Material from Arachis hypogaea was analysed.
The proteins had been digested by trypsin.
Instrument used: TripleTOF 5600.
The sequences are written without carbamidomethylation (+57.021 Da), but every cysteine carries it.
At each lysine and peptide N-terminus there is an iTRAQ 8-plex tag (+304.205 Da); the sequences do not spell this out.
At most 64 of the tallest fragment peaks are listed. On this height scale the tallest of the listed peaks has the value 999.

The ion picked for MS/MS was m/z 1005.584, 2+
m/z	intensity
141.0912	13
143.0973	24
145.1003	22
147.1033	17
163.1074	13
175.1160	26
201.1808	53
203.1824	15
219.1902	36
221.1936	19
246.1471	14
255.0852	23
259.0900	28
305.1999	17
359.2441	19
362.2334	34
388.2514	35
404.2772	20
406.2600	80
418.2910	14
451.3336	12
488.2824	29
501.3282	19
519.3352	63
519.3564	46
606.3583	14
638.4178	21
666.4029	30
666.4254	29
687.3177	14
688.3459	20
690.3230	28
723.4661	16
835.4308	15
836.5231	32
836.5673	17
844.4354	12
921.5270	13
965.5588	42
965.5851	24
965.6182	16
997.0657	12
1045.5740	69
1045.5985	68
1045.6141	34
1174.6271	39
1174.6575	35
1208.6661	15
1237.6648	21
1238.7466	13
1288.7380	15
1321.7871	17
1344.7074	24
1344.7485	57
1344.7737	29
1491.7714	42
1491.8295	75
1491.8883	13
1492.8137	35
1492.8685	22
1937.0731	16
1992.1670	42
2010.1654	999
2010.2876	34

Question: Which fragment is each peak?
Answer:
406.2600 → b1
1045.5740 → y9
519.3352 → b2
1491.7714 → y13
965.5588 → b6
1174.6271 → y10
836.5231 → b5
666.4029 → b3
488.2824 → y4
175.1160 → y1
1344.7074 → y12
638.4178 → a3
501.3282 → b2-H2O
359.2441 → y3
835.4308 → y7
997.0657 → precursor-NH3^2

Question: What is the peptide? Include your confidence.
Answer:
1. TIFGIEPLFAEEIAR (confidence 0.99)

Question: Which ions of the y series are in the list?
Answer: y1, y3, y4, y7, y9, y10, y12 and y13.